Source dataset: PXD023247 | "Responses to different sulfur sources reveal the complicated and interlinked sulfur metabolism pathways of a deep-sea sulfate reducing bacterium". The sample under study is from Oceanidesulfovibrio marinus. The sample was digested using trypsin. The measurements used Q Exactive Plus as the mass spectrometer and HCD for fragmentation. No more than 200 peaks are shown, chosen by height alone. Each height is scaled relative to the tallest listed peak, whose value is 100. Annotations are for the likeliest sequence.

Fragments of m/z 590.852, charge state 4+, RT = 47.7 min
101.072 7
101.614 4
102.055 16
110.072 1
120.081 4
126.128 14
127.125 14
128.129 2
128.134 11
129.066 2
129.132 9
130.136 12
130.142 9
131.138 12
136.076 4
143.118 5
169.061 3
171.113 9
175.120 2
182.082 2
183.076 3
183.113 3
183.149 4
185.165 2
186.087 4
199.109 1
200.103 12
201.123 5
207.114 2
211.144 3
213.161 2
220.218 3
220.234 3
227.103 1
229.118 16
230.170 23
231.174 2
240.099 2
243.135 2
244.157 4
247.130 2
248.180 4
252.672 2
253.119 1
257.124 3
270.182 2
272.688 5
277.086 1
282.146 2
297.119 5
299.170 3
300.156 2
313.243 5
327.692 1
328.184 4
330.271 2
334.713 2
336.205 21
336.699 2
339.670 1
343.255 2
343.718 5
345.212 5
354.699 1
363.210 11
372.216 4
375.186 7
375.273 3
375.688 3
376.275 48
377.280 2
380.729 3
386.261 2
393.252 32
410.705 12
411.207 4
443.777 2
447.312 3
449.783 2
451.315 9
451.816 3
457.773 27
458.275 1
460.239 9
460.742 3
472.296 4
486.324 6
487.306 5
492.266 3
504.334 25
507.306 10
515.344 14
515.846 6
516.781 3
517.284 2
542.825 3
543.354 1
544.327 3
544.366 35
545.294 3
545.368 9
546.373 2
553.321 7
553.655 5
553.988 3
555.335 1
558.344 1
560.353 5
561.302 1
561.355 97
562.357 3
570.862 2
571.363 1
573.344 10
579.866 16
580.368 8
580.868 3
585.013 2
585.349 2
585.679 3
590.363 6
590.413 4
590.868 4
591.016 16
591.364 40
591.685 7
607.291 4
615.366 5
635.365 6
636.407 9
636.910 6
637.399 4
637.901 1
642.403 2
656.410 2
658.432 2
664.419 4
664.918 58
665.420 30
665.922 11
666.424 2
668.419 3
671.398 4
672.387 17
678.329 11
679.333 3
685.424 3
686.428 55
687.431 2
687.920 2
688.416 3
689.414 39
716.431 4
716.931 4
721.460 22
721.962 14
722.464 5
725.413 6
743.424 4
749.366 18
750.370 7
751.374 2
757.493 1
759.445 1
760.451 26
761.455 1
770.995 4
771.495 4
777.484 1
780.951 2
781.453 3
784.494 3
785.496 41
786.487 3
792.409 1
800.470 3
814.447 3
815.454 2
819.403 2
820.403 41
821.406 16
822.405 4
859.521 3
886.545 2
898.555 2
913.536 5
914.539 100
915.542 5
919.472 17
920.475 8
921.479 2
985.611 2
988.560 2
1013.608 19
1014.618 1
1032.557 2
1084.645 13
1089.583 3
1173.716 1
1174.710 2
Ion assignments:
y8^2	664.918
y1	376.275
b6	820.403
y3	544.366
y8^2 isotope	665.420
intact tag	230.170
y9^2	721.460
b5	749.366
b7	919.472
b6 isotope	821.406
Imm-E	102.055
y6^2	579.866
y5^2	515.344
y9^2 isotope	721.962
reporter	127.125
reporter	126.128
reporter	131.138
reporter	130.136
y8^2 2nd isotope	665.922
reporter	128.134
b4	678.329
reporter	129.132
y3 isotope	545.368
y7^2	636.407
y4^2	451.315
reporter	130.142
b7 isotope	920.475
y6^2 isotope	580.368
Imm-Q	101.072
b5 isotope	750.370
y7^2 isotope	636.910
y5^2 isotope	515.846
internal EQK[TMT6plex]	615.366
y9^2 2nd isotope	722.464
y3^2	272.688
b6 2nd isotope	822.405
b3	607.291
y10^2	770.995
Imm-F	120.081
y10^2 isotope	771.495
y2	447.312
b9	1089.583
b4 isotope	679.333
b2	492.266
y4^2 isotope	451.816
y6^2 2nd isotope	580.868
internal GLE	300.156
y1 isotope	377.280
y3 2nd isotope	546.373
y8-NH3^2	656.410
b7 2nd isotope	921.479
y8^2 3rd isotope	666.424
internal VLG	270.182
b5 2nd isotope	751.374
intact tag isotope	231.174
internal GLE-H2O	282.146
b8	1032.557
reporter	128.129
y6-H2O^2	570.862
a6	792.409
y6-H2O^2 isotope	571.363
Shortlist: {"[TMT6plex]-DFDAAAVLGLEQK[TMT6plex]PAK[TMT6plex]": 0.99}
PTMs: a TMT 6/10/11-plex tag on the N-terminus, a TMT 6/10/11-plex tag on K13 and a TMT 6/10/11-plex tag on K16
Molecular formula: C99[13C]12H181N22[15N]3O30
Matched intensity: 38%
Organism: Oceanidesulfovibrio marinus
Measured neutral mass: 2359.379 Da
Residues whose order the peaks leave open: D1-F2